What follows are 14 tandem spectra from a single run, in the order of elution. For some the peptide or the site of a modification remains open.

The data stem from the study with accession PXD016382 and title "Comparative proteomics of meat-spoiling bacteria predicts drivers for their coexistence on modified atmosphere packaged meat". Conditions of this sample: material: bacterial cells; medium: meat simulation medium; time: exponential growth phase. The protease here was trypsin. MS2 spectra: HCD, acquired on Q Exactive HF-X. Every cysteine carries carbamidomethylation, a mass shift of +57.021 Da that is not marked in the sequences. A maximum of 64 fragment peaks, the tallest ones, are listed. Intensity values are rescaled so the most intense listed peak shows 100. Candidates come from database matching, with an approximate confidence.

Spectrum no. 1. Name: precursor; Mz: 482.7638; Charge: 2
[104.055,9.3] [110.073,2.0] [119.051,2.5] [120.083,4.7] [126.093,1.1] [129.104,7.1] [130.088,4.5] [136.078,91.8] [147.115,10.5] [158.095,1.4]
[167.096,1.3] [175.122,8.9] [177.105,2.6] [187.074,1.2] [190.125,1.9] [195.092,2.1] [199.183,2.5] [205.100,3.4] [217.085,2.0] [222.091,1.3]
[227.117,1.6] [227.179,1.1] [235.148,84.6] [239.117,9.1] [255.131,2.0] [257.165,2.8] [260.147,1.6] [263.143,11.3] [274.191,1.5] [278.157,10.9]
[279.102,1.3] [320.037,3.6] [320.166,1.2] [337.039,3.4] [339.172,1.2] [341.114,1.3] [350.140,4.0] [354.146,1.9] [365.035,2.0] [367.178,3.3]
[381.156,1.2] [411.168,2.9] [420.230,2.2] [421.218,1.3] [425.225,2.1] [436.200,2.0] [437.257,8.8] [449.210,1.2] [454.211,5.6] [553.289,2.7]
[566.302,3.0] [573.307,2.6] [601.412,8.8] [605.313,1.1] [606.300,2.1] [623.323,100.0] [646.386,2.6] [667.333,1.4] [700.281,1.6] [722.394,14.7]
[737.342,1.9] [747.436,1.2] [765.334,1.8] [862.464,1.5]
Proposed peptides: {"TDTGEVTIK via the M+1 peak": 0.35, "TSEAEVTVK via the M+1 peak": 0.25, "something else": 0.40}
Ions assigned under the best match:
ion	m/z
y(1)-H2O	129.104
y(1)-NH3	130.088
y(1)	147.115
b(2)	217.085
y(6)	646.386
y(7)	747.436
y(8)	862.464

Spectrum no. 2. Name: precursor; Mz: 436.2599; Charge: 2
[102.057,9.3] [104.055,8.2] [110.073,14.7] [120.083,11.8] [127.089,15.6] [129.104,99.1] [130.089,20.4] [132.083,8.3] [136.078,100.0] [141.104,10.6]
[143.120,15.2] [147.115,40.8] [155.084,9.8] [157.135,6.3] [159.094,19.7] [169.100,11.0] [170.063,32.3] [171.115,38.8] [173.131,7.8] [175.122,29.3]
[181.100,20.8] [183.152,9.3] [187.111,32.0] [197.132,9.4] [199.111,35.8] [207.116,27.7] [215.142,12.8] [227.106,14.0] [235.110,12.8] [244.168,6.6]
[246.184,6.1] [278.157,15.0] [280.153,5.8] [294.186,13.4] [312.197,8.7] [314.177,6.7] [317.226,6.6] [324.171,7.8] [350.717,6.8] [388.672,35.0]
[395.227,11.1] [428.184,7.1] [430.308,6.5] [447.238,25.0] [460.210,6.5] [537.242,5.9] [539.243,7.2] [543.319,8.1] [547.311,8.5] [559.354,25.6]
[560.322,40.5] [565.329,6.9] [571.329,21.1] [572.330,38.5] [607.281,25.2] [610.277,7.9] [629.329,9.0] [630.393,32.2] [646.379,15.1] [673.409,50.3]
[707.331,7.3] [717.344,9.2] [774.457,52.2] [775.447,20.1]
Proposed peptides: {"PTLLNASR": 0.99}
Mods: none | Monoisotopic mass: 870.4923 Da | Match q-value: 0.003 | Protein's organism: Brochothrix thermosphacta | Specificity: one end was not made by the enzyme
Ions assigned:
ion	m/z
a(2)	171.115
y(1)	175.122
b(2)-H2O	181.100
b(2)	199.111
b(3)-H2O	294.186
b(3)	312.197
y(4)	447.238
y(5)	560.322
y(6)	673.409
y(7)	774.457

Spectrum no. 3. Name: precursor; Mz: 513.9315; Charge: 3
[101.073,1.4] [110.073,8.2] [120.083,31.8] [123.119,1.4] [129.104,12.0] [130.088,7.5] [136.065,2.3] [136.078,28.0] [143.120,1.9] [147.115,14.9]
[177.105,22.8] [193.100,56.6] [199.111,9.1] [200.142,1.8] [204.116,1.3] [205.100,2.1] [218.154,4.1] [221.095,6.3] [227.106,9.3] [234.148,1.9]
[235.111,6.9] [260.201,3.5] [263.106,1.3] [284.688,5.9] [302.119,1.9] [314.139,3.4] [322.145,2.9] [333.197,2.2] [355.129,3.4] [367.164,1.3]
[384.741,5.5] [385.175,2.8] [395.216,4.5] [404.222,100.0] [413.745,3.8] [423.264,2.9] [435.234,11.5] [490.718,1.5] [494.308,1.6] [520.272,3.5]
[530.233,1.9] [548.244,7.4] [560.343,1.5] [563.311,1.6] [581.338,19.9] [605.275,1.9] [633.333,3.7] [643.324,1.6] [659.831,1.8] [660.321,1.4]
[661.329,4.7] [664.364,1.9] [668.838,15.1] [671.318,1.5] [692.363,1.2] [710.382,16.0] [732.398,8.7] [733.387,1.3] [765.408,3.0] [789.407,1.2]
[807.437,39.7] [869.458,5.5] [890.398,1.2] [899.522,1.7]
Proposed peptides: {"GFNAE(-h2o)GIHGDLTQAK": 0.70, "something else": 0.30}
Ions assigned:
ion	m/z
Q immonium	101.073
H immonium	110.073
F immonium	120.083
y(1)-H2O	129.104
y(1)-NH3	130.088
y(1)	147.115
a(2)	177.105
y(2)-H2O	200.142
b(2)	205.100
y(2)	218.154
b(3)-NH3	302.119
y(8)++	435.234
b(10)++	490.718
y(5)	560.343
a(7)	643.324
y(13)-NH3++	659.831
b(7)	671.318
y(7)	732.398
y(8)	869.458

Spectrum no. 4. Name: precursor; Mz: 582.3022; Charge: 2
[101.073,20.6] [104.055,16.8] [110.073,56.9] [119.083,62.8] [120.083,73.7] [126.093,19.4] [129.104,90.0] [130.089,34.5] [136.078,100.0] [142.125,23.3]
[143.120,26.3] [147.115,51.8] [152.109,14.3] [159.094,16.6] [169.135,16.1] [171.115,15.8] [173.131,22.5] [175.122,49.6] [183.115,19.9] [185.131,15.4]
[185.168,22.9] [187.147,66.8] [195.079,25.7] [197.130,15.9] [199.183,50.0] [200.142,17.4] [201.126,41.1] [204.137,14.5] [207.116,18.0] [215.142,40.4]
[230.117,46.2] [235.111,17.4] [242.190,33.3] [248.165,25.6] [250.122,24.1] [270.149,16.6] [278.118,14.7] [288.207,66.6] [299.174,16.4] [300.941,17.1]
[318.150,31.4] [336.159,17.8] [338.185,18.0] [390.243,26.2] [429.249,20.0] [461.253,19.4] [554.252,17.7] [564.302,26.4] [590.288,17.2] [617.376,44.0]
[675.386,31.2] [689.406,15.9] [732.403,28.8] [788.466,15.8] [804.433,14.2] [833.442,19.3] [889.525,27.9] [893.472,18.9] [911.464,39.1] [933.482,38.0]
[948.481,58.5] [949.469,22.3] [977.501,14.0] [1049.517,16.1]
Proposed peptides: {"TQEDWLAATK via the M+1 peak": 0.90}
Mods: none | Monoisotopic mass: 1161.5666 Da | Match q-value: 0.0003 | Protein's organism: Brochothrix thermosphacta
Ions assigned:
ion	m/z
Q immonium	101.073
y(1)-H2O	129.104
y(1)-NH3	130.089
y(1)	147.115
W immonium	159.094
b(2)	230.117
y(2)	248.165
y(4)	390.243
y(6)	689.406
y(7)	804.433
y(8)	933.482

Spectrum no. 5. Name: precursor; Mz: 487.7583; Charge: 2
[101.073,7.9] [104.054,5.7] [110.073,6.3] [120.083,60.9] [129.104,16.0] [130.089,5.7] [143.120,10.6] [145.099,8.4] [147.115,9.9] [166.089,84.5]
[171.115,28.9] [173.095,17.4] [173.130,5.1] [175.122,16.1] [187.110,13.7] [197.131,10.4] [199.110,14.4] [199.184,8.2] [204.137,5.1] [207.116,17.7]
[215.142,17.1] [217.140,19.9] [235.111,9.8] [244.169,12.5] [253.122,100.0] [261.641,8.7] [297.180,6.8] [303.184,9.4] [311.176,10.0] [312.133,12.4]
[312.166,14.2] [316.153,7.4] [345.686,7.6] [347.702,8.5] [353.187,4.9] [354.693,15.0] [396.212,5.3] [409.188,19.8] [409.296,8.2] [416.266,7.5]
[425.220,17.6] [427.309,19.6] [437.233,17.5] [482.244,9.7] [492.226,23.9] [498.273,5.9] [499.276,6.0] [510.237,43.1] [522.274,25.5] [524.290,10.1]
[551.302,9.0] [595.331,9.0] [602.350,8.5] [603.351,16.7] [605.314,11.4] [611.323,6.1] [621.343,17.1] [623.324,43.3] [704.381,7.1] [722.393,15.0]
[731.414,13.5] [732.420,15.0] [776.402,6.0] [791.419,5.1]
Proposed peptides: {"TPSSHIVSF": 0.99}
Mods: none | Monoisotopic mass: 973.4869 Da | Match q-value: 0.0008 | Protein's organism: Brochothrix thermosphacta | Specificity: one end was not made by the enzyme
Ions assigned:
ion	m/z
H immonium	110.073
F immonium	120.083
y(1)	166.089
a(2)	171.115
int. VS	187.110
b(2)	199.110
y(2)-H2O	235.111
y(2)	253.122
int. SSH	312.133
b(6)++	312.166
b(8)-H2O++	396.212
int. PSSH	409.188
int. SSHI	425.220
y(8)++	437.233
a(5)	482.244
b(5)-H2O	492.226
b(5)	510.237
int. PSSHI	522.274
a(6)	595.331
b(6)-H2O	605.314
int. PSSHIV	621.343
b(6)	623.324
b(7)-H2O	704.381
b(7)	722.393
y(7)	776.402
b(8)-H2O	791.419

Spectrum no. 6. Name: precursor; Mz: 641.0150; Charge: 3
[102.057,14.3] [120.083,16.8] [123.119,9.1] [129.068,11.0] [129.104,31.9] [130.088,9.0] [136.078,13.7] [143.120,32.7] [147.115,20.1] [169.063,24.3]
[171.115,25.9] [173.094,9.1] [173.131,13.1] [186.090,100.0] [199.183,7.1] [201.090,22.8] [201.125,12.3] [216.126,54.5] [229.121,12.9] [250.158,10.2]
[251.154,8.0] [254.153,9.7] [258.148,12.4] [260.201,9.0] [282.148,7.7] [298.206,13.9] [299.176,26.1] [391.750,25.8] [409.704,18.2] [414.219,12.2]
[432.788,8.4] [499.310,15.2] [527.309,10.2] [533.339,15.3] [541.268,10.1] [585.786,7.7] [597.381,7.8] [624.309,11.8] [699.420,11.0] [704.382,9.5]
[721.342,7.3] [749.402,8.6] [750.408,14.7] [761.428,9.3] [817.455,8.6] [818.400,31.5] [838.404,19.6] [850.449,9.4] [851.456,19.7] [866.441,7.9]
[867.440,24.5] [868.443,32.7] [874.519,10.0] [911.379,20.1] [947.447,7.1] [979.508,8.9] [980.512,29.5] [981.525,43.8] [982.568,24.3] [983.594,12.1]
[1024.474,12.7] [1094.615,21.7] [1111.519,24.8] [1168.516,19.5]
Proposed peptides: {"IKGIGYELVEPEENTTK via the M+1 peak": 0.90}
Mods: none | Monoisotopic mass: 1918.9888 Da | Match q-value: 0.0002
Ions assigned:
ion	m/z
E immonium	102.057
y(1)-H2O	129.104
y(1)-NH3	130.088
Y immonium	136.078
y(1)	147.115
y(7)++	409.704
y(6)	721.342
b(7)	761.428
y(7)	818.400
b(8)	874.519
y(8)	947.447

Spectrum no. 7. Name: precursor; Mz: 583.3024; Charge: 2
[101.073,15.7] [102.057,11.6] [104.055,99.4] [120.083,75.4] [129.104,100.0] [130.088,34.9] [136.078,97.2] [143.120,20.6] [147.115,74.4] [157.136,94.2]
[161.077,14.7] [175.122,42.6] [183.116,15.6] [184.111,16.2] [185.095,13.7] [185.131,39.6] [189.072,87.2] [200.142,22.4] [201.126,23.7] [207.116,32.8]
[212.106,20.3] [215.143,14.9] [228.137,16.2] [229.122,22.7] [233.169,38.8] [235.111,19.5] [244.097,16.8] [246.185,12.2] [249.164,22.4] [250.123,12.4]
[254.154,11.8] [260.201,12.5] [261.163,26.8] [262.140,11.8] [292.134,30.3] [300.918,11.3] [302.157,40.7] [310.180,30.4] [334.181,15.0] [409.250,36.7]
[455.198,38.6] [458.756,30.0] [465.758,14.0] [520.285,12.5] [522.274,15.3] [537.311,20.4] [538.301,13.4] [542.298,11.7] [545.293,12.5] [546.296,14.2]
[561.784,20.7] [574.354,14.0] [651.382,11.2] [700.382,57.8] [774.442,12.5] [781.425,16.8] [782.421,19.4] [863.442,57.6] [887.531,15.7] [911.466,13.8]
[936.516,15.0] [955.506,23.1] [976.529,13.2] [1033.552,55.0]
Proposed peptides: {"MGLYYQYVK via the M+1 peak": 0.99}
Mods: none | Monoisotopic mass: 1163.5685 Da | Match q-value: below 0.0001 | Protein's organism: Brochothrix thermosphacta
Ions assigned:
ion	m/z
Q immonium	101.073
M immonium	104.055
y(1)-H2O	129.104
y(1)-NH3	130.088
Y immonium	136.078
y(1)	147.115
a(2)	161.077
b(2)	189.072
y(2)	246.185
b(3)	302.157
int. GLY	334.181
y(3)	409.250
int. YYQ	455.198
y(4)-NH3	520.285
y(4)	537.311
y(5)	700.382
y(6)	863.442
y(7)	976.529
y(8)	1033.552

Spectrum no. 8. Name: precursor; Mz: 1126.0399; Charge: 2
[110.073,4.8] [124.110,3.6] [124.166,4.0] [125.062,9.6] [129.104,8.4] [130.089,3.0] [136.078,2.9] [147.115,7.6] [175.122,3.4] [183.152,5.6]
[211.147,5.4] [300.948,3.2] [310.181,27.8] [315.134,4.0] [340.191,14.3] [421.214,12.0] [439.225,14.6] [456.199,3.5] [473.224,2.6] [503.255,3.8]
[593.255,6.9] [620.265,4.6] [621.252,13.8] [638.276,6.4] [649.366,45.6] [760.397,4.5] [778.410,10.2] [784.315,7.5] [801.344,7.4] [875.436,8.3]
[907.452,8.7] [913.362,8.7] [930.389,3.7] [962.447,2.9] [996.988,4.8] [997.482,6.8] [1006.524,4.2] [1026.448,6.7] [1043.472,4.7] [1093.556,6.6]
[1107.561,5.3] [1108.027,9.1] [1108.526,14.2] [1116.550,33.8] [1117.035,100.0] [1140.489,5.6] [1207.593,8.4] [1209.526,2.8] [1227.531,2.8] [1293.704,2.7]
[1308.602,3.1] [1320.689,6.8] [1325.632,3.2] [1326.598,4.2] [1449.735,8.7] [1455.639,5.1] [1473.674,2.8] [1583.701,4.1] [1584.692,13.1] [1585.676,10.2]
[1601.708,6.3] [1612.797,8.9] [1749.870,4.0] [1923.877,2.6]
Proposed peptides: {"QEGWHYELNSVEEPIEYK via the M+1 peak": 0.99}
Mods: none | Monoisotopic mass: 2249.0277 Da | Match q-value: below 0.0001 | Protein's organism: Brochothrix thermosphacta
Ions assigned:
ion	m/z
H immonium	110.073
y(1)-H2O	129.104
y(1)-NH3	130.089
Y immonium	136.078
y(1)	147.115
int. PI-CO	183.152
int. PI	211.147
y(2)	310.181
b(3)	315.134
int. EPI	340.191
y(3)-H2O	421.214
y(3)	439.225
int. PIEY	503.255
b(5)-H2O	620.265
b(5)-NH3	621.252
b(5)	638.276
y(5)	649.366
y(6)-H2O	760.397
y(6)	778.410
b(6)-NH3	784.315
b(6)	801.344
y(14)++	875.436
y(7)	907.452
b(7)-NH3	913.362
b(7)	930.389
y(16)++	996.988
y(16)++ isotope	997.482
y(8)	1006.524
b(8)-NH3	1026.448
b(8)	1043.472
y(9)	1093.556
precursor-NH3++	1117.035
b(9)-NH3	1140.489
y(10)	1207.593
b(10)-NH3	1227.531
y(11)	1320.689
b(11)-NH3	1326.598
y(12)	1449.735
b(12)-NH3	1455.639
b(13)-H2O	1583.701
b(13)-NH3	1584.692
b(13)	1601.708
y(13)	1612.797
y(14)	1749.870
b(16)-NH3	1923.877

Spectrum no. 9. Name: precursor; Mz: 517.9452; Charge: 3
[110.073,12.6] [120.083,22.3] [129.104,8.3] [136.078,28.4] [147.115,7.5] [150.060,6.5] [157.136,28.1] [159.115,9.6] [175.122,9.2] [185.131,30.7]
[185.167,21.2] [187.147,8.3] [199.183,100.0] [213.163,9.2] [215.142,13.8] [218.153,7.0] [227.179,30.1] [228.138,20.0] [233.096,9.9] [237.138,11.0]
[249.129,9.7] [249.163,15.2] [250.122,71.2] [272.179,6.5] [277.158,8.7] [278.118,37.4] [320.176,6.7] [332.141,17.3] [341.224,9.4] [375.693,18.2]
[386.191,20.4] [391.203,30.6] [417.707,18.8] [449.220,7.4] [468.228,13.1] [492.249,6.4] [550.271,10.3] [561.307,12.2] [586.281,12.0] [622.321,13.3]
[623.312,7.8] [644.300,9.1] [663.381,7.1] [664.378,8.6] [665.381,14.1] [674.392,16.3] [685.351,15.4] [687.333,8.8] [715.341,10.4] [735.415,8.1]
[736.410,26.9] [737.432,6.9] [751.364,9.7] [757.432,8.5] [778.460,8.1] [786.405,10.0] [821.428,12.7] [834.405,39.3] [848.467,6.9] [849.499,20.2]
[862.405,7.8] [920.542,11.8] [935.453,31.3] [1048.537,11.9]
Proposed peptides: {"LLNYITPDHVHVM": 0.99}
Mods: none | Monoisotopic mass: 1550.7915 Da | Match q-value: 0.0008 | Protein's organism: Brochothrix thermosphacta | Specificity: one end was not made by the enzyme
Ions assigned:
ion	m/z
H immonium	110.073
Y immonium	136.078
y(1)	150.060
a(2)	199.183
b(2)	227.179
y(2)	249.129
b(3)	341.224
y(3)	386.191
int. LNY	391.203
y(7)++	417.707
int. PDHV	449.220
y(8)++	468.228
int. NYIT	492.249
int. PDHVH	586.281
y(5)	622.321
int. PDHVHV	685.351
y(7)	834.405
y(8)	935.453
y(9)	1048.537

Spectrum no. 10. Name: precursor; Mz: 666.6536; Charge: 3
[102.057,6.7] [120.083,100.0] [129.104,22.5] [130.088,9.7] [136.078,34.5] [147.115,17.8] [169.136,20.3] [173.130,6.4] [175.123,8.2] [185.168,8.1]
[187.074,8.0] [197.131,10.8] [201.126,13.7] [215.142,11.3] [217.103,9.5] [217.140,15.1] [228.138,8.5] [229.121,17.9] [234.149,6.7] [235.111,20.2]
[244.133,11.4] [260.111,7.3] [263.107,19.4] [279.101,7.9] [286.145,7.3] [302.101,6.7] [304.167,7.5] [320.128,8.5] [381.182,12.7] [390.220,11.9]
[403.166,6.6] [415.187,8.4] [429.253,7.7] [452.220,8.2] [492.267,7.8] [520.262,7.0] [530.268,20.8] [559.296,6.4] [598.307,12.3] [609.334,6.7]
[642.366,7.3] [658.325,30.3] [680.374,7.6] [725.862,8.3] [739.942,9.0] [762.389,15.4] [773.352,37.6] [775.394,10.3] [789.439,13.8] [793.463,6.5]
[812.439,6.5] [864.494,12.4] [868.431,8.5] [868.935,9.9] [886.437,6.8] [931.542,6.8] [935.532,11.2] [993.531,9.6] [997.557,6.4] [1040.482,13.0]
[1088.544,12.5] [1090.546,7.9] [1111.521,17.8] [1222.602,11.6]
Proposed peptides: {"FDGEVEVNDGFFNVN(-nh3)GKK": 0.55, "FDGEVEVNDGFFN(-nh3)VNGKK": 0.20, "something else": 0.25}
Ions assigned under the best match:
ion	m/z
E immonium	102.057
F immonium	120.083
y(1)-H2O	129.104
y(1)-NH3	130.088
y(1)	147.115
a(2)	235.111
b(2)	263.107
int. GEV	286.145
int. DGE	302.101
b(3)	320.128
int. GEVE	415.187
y(4)	429.253
y(6)	642.366
y(13)++	725.862
y(14)++	775.394
y(7)	789.439
y(16)++	868.431
y(16)++ isotope	868.935
y(9)	993.531
y(10)-H2O	1090.546
y(11)	1222.602

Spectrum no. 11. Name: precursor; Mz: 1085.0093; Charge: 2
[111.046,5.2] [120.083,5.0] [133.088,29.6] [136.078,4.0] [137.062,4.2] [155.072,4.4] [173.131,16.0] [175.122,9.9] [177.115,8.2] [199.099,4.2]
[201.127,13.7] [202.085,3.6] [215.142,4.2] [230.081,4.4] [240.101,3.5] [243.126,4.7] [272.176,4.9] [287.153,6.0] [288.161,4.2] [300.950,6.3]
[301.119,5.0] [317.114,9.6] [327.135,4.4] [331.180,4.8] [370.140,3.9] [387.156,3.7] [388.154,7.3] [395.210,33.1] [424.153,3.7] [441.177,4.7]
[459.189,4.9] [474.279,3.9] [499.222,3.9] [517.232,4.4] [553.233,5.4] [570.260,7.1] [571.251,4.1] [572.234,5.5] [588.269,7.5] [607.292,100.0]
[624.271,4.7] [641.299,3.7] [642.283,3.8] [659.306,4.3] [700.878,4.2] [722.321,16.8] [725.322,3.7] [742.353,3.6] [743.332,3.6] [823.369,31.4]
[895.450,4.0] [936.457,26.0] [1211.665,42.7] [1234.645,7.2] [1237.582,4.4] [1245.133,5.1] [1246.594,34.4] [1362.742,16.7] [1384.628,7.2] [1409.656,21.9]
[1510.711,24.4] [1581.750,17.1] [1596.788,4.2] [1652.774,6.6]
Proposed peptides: {"SLSN(deam)NAATYYFITDPDGYR": 0.65, "SLSNN(deam)AATYYFITDPDGYR": 0.35}
Ions assigned under the best match:
ion	m/z
F immonium	120.083
Y immonium	136.078
a(2)	173.131
y(1)	175.122
b(2)	201.127
int. N(deam)N-CO	202.085
int. IT	215.142
int. N(deam)N	230.081
b(3)	288.161
int. N(deam)NA	301.119
int. SN(deam)N	317.114
int. SN(deam)NA	388.154
y(3)	395.210
b(5)-H2O	499.222
b(5)	517.232
b(6)-H2O	570.260
b(6)	588.269
y(5)	607.292
b(7)-H2O	641.299
b(7)-NH3	642.283
b(7)	659.306
y(6)	722.321
b(8)-H2O	742.353
b(8)-NH3	743.332
y(7)	823.369
y(8)	936.457
y(10)	1246.594
y(11)	1409.656
y(12)	1510.711
y(13)	1581.750
y(14)	1652.774

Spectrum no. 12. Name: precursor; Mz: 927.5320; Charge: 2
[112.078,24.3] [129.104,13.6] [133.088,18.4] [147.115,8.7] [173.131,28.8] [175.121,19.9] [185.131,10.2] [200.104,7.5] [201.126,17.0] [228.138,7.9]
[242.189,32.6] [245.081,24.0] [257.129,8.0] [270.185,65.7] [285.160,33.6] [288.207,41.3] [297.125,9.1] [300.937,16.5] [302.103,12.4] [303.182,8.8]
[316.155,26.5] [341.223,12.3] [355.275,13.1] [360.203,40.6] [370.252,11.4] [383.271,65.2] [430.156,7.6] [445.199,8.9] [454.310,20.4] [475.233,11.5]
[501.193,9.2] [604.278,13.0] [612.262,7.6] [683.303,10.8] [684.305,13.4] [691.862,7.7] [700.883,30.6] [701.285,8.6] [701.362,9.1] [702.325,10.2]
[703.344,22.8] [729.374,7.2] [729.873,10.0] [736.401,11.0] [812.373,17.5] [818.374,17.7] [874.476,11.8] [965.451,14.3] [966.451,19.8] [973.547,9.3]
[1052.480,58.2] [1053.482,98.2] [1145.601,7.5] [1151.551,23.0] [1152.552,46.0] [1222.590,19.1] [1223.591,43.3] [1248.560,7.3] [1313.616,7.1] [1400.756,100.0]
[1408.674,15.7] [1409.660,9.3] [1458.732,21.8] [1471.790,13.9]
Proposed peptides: {"K(fo)LLAPGTTAVTELVEQR": 0.85, "something else": 0.15}
Mods: formylation on K1 | Monoisotopic mass: 1853.0258 Da | Protein's organism: Brochothrix thermosphacta
Ions assigned:
ion	m/z
a(1)	129.104
y(1)	175.121
a(2)	242.189
b(2)	270.185
y(2)	303.182
a(3)	355.275
b(3)	383.271
b(4)	454.310
y(13)++	700.883
y(14)++	736.401
y(7)	874.476
y(8)	973.547
y(13)	1400.756
y(14)	1471.790

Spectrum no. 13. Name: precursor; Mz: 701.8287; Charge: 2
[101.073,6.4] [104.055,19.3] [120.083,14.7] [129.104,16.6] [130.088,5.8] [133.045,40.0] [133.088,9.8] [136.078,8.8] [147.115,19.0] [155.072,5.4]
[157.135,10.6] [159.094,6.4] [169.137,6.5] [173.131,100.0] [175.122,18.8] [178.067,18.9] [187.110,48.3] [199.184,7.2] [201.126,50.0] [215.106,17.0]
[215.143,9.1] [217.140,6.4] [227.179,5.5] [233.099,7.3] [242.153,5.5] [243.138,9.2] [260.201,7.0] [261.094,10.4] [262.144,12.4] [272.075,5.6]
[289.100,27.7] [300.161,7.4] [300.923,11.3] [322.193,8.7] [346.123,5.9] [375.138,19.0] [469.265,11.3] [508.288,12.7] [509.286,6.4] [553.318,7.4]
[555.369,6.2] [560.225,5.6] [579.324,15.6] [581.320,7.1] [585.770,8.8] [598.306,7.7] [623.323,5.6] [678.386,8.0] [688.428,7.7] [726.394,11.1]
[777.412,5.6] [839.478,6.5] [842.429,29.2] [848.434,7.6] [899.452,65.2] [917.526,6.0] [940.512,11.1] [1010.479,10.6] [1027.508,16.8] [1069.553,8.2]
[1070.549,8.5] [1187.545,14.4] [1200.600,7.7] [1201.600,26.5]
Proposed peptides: {"DVCQGPFEFFR via the M+1 peak": 0.99}
Mods: only the fixed ones | Monoisotopic mass: 1400.6183 Da | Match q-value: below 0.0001
Ions assigned:
ion	m/z
Q immonium	101.073
F immonium	120.083
C(cam) immonium	133.045
y(1)	175.122
a(2)	187.110
b(2)	215.106
y(2)	322.193
int. CQG	346.123
b(3)	375.138
y(3)	469.265
b(5)	560.225
y(9)-NH3++	585.770
y(4)	598.306
y(6)	842.429
y(7)	899.452
y(8)-NH3	1010.479
y(8)	1027.508
y(9)	1187.545

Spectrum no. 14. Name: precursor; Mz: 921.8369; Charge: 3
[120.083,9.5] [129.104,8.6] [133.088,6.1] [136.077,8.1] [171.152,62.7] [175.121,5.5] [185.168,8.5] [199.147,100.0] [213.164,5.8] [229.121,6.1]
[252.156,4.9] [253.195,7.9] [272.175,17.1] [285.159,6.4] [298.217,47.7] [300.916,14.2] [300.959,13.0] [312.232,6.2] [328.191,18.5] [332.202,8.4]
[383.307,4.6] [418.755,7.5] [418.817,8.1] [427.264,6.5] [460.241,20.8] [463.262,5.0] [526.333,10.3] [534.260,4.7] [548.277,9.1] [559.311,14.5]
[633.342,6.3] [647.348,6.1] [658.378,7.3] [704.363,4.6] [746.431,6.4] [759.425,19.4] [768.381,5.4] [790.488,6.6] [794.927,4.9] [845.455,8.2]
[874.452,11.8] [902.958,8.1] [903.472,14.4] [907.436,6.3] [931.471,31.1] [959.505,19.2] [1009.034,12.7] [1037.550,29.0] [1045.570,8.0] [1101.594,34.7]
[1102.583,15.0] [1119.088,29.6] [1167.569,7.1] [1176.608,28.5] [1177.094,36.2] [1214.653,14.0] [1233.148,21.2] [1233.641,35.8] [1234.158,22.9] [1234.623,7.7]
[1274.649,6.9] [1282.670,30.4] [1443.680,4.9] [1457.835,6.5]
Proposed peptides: {"VVVLDYGVLDTMDKLGLGDTVVGMPR via the M+1 peak": 0.99}
Mods: none | Monoisotopic mass: 2761.4394 Da | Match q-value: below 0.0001
Ions assigned:
ion	m/z
Y immonium	136.077
a(2)	171.152
y(1)	175.121
int. VL-CO	185.168
b(2)	199.147
int. VL	213.164
int. LD	229.121
y(2)	272.175
b(3)	298.217
int. VVL	312.232
int. VLD	328.191
int. VVLD	427.264
y(4)	460.241
b(5)	526.333
y(5)	559.311
y(6)	658.378
b(7)	746.431
y(7)	759.425
y(15)++	794.927
y(16)++	845.455
y(8)	874.452
y(17)++	902.958
y(9)	931.471
y(18)++	959.505
y(19)++	1009.034
y(20)++	1037.550
y(11)	1101.594
b(21)++	1102.583
y(21)++	1119.088
y(22)-H2O++	1167.569
y(22)++	1176.608
y(12)	1214.653
y(23)++	1233.148
y(23)++ isotope	1233.641
y(24)++	1282.670